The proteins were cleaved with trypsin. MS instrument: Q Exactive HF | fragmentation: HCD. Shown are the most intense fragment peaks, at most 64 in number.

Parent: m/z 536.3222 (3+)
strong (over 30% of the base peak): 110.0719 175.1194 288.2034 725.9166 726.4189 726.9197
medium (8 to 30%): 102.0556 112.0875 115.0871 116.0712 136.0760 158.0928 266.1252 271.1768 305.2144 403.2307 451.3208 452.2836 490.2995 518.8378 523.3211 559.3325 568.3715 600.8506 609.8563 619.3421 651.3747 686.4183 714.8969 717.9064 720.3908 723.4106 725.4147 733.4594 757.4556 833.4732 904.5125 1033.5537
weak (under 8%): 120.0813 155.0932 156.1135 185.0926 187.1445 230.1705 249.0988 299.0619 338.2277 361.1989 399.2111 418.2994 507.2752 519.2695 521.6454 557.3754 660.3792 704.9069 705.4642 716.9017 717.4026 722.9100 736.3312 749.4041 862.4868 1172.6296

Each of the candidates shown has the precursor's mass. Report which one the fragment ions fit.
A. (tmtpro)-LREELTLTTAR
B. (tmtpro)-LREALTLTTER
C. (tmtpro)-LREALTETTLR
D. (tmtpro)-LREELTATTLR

(tmtpro)-LREALTETTLR, candidate C. Matched b and y ion counts: 4 for A, 7 for B, 12 for C and 9 for D.

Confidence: 0.99
Fragment ions: 102.0556: imm(E), 112.0875: imm(R-NH3), 158.0928: y1-NH3, 175.1194: y1, 271.1768: y2-NH3, 288.2034: y2, 305.2144: whole tag, 418.2994: b1, 490.2995: y4, 557.3754: b2-NH3, 559.3325: b7²⁺, 600.8506: b8-H2O²⁺, 609.8563: b8²⁺, 619.3421: y5, 651.3747: b9-H2O²⁺, 660.3792: b9²⁺, 686.4183: b3-NH3, 720.3908: y6, 757.4556: b4-NH3, 833.4732: y7, 904.5125: y8, 1033.5537: y9, 1172.6296: y10-NH3